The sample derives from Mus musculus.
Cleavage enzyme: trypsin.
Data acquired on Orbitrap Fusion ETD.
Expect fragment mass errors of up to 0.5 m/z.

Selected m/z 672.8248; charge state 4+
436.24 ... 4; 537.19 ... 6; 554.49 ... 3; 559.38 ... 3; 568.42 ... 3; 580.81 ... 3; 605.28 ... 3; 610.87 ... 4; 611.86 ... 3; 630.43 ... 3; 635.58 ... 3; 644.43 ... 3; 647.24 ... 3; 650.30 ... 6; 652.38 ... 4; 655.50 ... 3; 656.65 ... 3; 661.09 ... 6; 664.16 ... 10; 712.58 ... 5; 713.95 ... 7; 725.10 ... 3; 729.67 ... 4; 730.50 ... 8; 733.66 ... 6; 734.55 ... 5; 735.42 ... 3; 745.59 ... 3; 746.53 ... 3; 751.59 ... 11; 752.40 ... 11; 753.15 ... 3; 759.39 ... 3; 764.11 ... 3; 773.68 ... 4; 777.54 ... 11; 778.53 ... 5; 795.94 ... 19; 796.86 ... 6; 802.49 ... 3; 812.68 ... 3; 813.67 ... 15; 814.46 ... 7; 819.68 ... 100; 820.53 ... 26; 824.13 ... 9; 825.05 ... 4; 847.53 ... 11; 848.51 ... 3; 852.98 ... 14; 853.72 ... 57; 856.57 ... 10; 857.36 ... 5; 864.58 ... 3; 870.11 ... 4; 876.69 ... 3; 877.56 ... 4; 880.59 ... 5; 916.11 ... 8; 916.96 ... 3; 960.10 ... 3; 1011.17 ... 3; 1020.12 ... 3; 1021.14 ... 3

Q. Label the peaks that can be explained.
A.
ion	m/z
y3	436.24
y4	537.19
y5	650.30
y7	864.58
y13++	777.54
y21+++	795.94
y22+++	819.68
b6	664.16
y6 or b21+++	751.59
y22-H2O+++ or y22-NH3+++	813.67

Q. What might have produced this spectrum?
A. {"MTAMDNASKNASDMIDKLTLTFNR": "99%"}

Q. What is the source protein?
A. ATP synthase F(1) complex subunit gamma, mitochondrial (Atp5f1c, Q91VR2), residues 254 to 277.